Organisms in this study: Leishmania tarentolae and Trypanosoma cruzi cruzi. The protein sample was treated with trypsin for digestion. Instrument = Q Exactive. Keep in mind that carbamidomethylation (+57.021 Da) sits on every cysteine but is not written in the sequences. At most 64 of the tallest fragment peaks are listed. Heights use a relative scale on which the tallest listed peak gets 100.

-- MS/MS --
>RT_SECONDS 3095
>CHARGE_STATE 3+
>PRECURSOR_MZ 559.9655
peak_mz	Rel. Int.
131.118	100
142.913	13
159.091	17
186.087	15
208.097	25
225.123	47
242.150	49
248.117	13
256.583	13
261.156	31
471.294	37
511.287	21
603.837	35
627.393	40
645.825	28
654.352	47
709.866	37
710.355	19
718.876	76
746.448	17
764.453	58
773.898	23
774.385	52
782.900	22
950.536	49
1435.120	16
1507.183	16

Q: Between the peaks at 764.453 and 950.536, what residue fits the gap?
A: That is a gap of 186.083, so it matches tryptophan (W) (residue mass 186.079).

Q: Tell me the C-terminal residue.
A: K = lysine.

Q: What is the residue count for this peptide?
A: The peptide has 14 residues.

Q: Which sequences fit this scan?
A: LQETGQAWHRPINK
Estimated confidence: firm, 99%

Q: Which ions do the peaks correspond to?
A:
mz,ion
718.876,y12 2+
764.453,y6
774.385,y13-NH3 2+
950.536,y7
242.150,b2
225.123,b2-NH3
654.352,y11 2+
627.393,y5
709.866,y12-H2O 2+
471.294,y4
261.156,y2
773.898,y13-H2O 2+
782.900,y13 2+
511.287,y8 2+
710.355,b7-H2O
159.091,Imm-W
186.087,internal-GQ

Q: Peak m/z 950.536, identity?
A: m/z 950.536 corresponds to y7, i.e. the last 7 residues (WHRPINK), charge 1+.

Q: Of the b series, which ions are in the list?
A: b2.

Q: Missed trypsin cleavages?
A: Missed sites: 0.

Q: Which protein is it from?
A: Uncharacterized protein (C3747_22g313, A0A2V2X822, Trypanosoma cruzi), residues 274 to 287; it is shared, with other genes numbering 2.